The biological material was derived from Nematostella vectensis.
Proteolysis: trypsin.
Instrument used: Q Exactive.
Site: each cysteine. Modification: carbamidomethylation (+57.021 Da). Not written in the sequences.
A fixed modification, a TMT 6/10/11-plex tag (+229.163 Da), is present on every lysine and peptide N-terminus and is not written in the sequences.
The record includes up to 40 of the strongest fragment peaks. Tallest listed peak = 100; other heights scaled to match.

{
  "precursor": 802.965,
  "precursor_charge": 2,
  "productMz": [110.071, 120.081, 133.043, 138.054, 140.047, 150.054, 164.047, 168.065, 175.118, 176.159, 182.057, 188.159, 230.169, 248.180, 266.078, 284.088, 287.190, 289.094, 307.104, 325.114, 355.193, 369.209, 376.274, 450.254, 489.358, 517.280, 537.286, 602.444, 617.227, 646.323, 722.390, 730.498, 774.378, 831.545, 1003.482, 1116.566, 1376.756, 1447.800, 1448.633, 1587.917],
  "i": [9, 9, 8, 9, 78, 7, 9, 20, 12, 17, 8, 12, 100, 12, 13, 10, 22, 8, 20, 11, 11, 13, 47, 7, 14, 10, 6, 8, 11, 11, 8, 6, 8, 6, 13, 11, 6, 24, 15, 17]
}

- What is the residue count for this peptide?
  It contains 10 residues.

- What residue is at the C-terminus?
  K, that is, lysine.

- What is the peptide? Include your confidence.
  GTEEQTQLLK
Confidence: 99%

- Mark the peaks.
  230.169 = whole tag, 376.274 = y1, 287.190 = b1, 489.358 = y2, 1003.482 = b7, 646.323 = b4, 1116.566 = b8, 517.280 = b3, 774.378 = b5, 602.444 = y3, 831.545 = y5, 730.498 = y4

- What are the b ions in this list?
  b1, b3, b4, b5, b7 and b8.

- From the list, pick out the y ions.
  y1, y2, y3, y4 and y5.